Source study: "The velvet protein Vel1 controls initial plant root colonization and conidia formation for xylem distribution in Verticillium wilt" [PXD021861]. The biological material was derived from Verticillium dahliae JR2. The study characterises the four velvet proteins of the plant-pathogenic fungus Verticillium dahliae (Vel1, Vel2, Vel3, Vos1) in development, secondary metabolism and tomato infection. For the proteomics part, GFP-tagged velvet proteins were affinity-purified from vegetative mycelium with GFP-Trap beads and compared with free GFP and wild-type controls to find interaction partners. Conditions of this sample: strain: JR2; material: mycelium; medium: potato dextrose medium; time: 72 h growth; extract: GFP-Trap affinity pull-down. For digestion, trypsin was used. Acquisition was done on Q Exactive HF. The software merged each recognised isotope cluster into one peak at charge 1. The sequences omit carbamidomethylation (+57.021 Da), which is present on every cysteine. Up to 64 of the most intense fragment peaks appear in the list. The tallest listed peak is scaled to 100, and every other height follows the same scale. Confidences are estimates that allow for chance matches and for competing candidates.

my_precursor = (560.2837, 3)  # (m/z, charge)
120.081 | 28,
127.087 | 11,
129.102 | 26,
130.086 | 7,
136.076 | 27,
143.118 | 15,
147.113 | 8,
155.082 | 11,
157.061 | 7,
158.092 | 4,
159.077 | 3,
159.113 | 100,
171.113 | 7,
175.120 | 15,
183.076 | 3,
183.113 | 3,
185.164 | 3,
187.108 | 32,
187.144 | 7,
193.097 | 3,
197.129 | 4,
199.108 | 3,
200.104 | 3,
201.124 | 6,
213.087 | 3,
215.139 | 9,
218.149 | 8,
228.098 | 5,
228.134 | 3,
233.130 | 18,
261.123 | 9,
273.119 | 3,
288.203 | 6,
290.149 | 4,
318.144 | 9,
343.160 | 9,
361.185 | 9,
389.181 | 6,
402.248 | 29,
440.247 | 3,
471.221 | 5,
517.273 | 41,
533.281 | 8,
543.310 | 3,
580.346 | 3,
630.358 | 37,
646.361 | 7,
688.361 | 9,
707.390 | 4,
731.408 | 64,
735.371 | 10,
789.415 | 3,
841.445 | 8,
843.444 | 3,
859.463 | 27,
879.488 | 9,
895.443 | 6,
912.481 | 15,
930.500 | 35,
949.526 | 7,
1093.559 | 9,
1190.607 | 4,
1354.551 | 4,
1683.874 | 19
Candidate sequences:
1) SVSSAGPYAQTIDNLR | 0.99
Modifications: none
Formula: C71H115N21O26
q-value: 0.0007
Source protein: Succinate--CoA ligase [ADP-forming] subunit alpha, mitochondrial (BJF96_g9706, A0A2J8DGA1)
Residues: 24-39
Order not shown by the fragments: S1-V2, S3-G6
Ions assigned: 127.087 = internal GP-CO | 136.076 = immonium Y | 155.082 = internal GP | 158.092 = y1-NH3 | 159.077 = internal SA | 159.113 = a2 | 175.120 = y1 | 187.108 = b2 | 187.144 = internal TI-CO | 197.129 = internal TI-H2O | 200.104 = internal AQ | 215.139 = internal TI | 228.134 = internal NL | 233.130 = internal PY-CO | 261.123 = internal PY | 288.203 = y2 | 318.144 = internal GPY | 343.160 = b4-H2O | 389.181 = internal AGPY | 402.248 = y3 | 471.221 = b6-H2O | 517.273 = y4 | 630.358 = y5 | 731.408 = y6 | 841.445 = y7-H2O | 859.463 = y7 | 912.481 = y8-H2O | 930.500 = y8 | 1093.559 = y9 | 1190.607 = y10